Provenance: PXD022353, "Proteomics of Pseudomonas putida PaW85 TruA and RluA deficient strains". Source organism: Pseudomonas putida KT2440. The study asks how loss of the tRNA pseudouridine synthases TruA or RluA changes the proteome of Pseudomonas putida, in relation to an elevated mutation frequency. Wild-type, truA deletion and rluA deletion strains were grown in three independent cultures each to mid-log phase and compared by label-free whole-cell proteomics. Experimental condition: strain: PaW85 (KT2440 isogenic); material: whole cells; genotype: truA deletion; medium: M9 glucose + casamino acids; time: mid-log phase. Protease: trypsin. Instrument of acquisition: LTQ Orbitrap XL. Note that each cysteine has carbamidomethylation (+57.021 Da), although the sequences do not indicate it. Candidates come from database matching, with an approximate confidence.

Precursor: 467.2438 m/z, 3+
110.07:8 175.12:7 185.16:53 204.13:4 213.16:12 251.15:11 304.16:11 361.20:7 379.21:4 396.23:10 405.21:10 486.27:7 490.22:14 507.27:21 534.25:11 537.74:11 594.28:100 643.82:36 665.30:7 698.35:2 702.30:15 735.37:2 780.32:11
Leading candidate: IVLTRDPDGEER, probability 99%
Modifications: none
Explained intensity: 71%
From protein: NADH-quinone oxidoreductase subunit I (nuoI, Q88FH0)
Position in protein: 50-61
Taxon: Pseudomonas putida
Marked peaks:
- y1, 175.12
- y2, 304.16
- y4, 490.22
- y6, 702.30
- y9++, 537.74
- y10++, 594.28
- y11++, 643.82
- b2, 213.16
- a2, 185.16
- int LTRD, 486.27